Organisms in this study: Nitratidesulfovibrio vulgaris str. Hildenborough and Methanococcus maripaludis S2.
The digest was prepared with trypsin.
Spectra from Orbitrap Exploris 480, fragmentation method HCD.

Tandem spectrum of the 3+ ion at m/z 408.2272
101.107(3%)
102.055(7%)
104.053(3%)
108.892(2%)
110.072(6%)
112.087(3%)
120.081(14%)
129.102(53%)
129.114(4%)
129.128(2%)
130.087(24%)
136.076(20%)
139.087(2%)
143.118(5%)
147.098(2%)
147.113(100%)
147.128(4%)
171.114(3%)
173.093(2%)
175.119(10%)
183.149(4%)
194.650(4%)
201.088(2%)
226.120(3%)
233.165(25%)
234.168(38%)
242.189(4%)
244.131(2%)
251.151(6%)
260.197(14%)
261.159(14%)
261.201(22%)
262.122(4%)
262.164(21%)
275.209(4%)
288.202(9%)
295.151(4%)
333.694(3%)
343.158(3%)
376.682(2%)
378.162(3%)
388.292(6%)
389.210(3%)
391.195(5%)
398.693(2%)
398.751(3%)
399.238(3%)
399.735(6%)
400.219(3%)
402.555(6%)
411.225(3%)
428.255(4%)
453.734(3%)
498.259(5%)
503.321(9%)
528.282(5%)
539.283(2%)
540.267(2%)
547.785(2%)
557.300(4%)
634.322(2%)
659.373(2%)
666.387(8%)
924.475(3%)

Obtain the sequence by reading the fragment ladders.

The precursor has m/z 408.2272 and charge 3+, which gives a neutral mass of 1221.660 Da.

We read the y series from the C-terminus, starting from water plus a proton (19.018):
y1 147.113: +128.095 = K
y2 275.209: +128.096 = K
y3 388.292: +113.083 = L/I
y4 503.321: +115.029 = D
y5 666.387: +163.066 = Y
y7 924.475: +258.088 = possibly E + E
What remains between the final y ion and the whole peptide (MH+)? 298.19 = residues left unassigned

With a proton (1.007) as the starting point, the b ladder from the N-terminus reads:
b? 428.255: +427.248 = residues left unassigned
b? 557.300: +129.045 = E

b 428.255 plus y 924.475 differs from the neutral mass plus two protons by 129.06 = E

Together the steps give <298.19>EEYDLKK, with each open stretch written as its mass. L is written for L/I.

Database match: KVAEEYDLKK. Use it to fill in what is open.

298.19: KVA, 298.200 by calculation
The whole peptide comes to 1221.661 Da, against 1221.660 measured.

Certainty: confident
Annotated peaks: 147.113: y1; 275.209: y2; 388.292: y3; 194.650: y3 2+; 503.321: y4; 666.387: y5; 333.694: y5 2+; 924.475: y7; 498.259: y8 2+; 547.785: y9 2+; 428.255: b4; 557.300: b5; 129.102: y1-H2O; 130.087: y1-NH3; 389.210: y6-H2O 2+; 453.734: y7-H2O 2+; 411.225: b4-NH3; 539.283: b5-H2O; 540.267: b5-NH3; 101.107: a1; 402.555: precursor-NH3 3+; 102.055: immonium E; 136.076: immonium Y